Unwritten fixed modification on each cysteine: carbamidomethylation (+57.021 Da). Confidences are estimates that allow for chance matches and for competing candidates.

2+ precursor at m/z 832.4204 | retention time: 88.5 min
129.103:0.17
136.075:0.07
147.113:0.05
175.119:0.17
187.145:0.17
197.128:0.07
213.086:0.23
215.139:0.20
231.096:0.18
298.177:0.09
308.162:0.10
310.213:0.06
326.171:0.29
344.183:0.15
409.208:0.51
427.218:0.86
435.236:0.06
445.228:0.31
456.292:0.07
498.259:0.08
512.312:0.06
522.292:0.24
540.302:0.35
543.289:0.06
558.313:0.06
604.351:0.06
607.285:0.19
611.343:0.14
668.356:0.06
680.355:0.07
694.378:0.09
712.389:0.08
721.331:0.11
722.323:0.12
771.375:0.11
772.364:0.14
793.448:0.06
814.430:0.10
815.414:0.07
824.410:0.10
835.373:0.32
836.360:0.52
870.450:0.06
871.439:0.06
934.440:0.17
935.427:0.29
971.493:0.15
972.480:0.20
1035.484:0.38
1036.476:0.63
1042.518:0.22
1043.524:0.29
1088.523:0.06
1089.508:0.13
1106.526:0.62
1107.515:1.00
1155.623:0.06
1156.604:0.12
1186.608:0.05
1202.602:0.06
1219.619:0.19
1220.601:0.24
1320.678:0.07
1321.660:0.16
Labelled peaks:
mz,ion
175.119,y1 +R
435.236,y3 +M(+15.99)I
607.285,y5 +GD
721.331,y6 +N
835.373,y7 +N
934.440,y8 +V
1035.484,y9 +T
1106.526,y10 +A
1219.619,y11 +I
1320.678,y12 +T
231.096,b2 +ET
344.183,b3 +L
445.228,b4 +T
558.313,b5 +I
543.289,y5-64
771.375,y7-64
971.493,y9-64
1088.523,y10-18
1089.508,y10-17
1202.602,y11-17
213.086,b2-18
326.171,b3-18
427.218,b4-18
540.302,b5-18
611.343,b6-18
712.389,b7-18
187.145,internal-TL-28
197.128,internal-TL-18
215.139,internal-TL
Leading candidate: ETLTIATVNNGDM(+15.99)IR
Est. probability: 0.99
Molecular formula: C68H118N20O26S
Monoisotopic mass: 1662.8247 Da
Backbone bonds with an ion: 11 of 14
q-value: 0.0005
Peptide ends: one end was not made by the enzyme
Residues the ladder does not order: E1-T2, G11-D12, M13-I14

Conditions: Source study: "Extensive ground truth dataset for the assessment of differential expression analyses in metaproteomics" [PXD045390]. Digestion of the proteins employed trypsin. Recorded with HCD fragmentation (instrument: Orbitrap Exploris 480).